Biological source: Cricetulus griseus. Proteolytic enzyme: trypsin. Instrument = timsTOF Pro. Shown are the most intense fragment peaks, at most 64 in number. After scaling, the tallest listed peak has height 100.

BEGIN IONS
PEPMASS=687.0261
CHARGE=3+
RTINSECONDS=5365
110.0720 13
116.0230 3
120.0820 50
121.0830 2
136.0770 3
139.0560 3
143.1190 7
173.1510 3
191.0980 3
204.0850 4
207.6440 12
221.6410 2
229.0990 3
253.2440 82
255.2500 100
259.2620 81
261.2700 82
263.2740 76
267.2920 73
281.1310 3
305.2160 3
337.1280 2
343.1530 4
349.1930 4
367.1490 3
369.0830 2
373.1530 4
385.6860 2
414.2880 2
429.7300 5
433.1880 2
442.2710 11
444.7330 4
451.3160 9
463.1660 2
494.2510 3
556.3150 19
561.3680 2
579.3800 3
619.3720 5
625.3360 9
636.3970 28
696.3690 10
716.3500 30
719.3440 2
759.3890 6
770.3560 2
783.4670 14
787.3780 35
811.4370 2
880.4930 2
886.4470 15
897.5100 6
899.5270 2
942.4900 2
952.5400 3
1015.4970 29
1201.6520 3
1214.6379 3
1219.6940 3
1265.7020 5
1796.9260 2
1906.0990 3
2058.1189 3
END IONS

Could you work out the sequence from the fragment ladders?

For precursor m/z 687.0261 and charge 3+: neutral mass 2058.056 Da.

Reading the y ions from the C-terminus, with water plus a proton (19.018) as the start:
y1 451.3160: +432.2982 = K(+304.21)
y2 579.3800: +128.0640 = Q
y3 636.3970: +57.0170 = G
y4 783.4670: +147.0700 = F
y5 897.5100: +114.0430 = N
MH+ - last y ion: 1161.55 = a stretch of undetermined residues

b ions: N-terminus first, starting mass one proton (1.007):
b1 442.2710: +441.2637 = H with the terminal +304.21
b2 556.3150: +114.0440 = N
b3 716.3500: +160.0350 = C(+57.02)
b4 787.3780: +71.0280 = A
b5 886.4470: +99.0690 = V
b6 1015.4970: +129.0500 = E

b 1015.4970 plus y 897.5100 differs from the neutral mass plus two protons by 147.06 = F

Sequence matched: [TMTpro]-HNC[Carbamidomethyl]AVEFNFGQK[TMTpro] (theoretical mass 2058.060 Da).

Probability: 0.99
Ion assignments:
110.0720,Imm-H
120.0820,Imm-F
221.6410,b1^2
305.2160,cleaved tag
385.6860,b4-17^2
442.2710,b1
451.3160,y1
556.3150,b2
561.3680,y2-18
579.3800,y2
619.3720,y3-17
636.3970,y3
716.3500,b3
759.3890,a4
770.3560,b4-17
783.4670,y4
787.3780,b4
880.4930,y5-17
886.4470,b5
897.5100,y5
1015.4970,b6